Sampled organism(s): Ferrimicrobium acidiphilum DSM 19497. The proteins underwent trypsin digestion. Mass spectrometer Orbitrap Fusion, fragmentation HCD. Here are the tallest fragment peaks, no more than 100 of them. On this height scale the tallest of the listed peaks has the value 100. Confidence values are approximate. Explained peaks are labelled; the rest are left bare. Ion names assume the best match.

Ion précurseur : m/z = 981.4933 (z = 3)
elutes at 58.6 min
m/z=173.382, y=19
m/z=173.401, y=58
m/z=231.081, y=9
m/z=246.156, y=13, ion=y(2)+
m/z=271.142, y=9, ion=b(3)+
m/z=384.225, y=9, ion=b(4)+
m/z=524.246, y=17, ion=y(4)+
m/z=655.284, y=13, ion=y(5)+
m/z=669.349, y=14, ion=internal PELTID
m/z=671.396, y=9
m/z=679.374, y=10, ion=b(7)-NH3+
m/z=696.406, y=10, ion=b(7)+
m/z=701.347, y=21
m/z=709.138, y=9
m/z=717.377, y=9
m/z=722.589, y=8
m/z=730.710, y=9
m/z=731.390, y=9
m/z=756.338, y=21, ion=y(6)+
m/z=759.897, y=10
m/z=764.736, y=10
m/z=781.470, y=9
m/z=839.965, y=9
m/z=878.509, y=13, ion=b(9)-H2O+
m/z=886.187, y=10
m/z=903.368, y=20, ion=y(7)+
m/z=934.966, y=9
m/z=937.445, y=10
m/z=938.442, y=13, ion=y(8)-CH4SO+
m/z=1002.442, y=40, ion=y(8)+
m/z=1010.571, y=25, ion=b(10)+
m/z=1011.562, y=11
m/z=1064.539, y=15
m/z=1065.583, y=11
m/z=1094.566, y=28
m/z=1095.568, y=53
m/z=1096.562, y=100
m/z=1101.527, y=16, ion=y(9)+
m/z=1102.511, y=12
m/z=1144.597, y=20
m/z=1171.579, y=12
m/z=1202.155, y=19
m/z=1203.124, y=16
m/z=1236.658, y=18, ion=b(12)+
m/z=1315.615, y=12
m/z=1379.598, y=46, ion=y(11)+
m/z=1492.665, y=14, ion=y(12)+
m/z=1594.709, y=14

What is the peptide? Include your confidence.
NVGLIQASLNPELTIDYVVM[Oxidation]TMYDAR 0.99

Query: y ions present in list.
y2, y4, y5, y6, y7, y8, y9, y11 and y12.